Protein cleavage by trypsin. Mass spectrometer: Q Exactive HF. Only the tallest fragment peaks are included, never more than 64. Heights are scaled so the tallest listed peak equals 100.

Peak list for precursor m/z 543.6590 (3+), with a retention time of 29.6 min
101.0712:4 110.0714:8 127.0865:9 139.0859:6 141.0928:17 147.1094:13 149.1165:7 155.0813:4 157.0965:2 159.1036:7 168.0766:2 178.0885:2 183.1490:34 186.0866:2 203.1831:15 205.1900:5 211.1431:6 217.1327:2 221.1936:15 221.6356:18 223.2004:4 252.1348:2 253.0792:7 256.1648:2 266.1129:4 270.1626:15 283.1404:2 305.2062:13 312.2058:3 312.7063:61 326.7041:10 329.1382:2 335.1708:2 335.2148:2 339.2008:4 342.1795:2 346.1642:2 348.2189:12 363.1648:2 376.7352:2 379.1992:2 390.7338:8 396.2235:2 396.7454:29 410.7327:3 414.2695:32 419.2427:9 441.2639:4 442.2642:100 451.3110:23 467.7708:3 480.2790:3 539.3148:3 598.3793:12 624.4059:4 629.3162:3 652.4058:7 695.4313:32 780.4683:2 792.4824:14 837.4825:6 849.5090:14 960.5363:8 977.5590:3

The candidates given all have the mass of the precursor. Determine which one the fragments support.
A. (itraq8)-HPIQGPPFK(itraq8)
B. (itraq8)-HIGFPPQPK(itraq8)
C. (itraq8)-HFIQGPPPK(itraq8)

A, peptide (itraq8)-HPIQGPPFK(itraq8). Matches among the b and y ions: 19 for A, 3 for B and 3 for C.

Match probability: 99%
Marked peaks: immonium Q at 101.0712; immonium H at 110.0714; internal GP-CO at 127.0865; internal GP at 155.0813; internal PI-CO at 183.1490; internal QG at 186.0866; internal PI at 211.1431; b1 2+ at 221.6356; b2 2+ at 270.1626; cleaved tag at 305.2062; b3 2+ at 326.7041; internal PIQ at 339.2008; internal PPF at 342.1795; y3 2+ at 348.2189; b4 2+ at 390.7338; y4 2+ at 396.7454; b5-NH3 2+ at 410.7327; a1 at 414.2695; b5 2+ at 419.2427; b1 at 442.2642; y1 at 451.3110; b6 2+ at 467.7708; b2 at 539.3148; y2 at 598.3793; a3 at 624.4059; b3 at 652.4058; y3 at 695.4313; b4 at 780.4683; y4 at 792.4824; b5 at 837.4825; y5 at 849.5090; y6-NH3 at 960.5363; y6 at 977.5590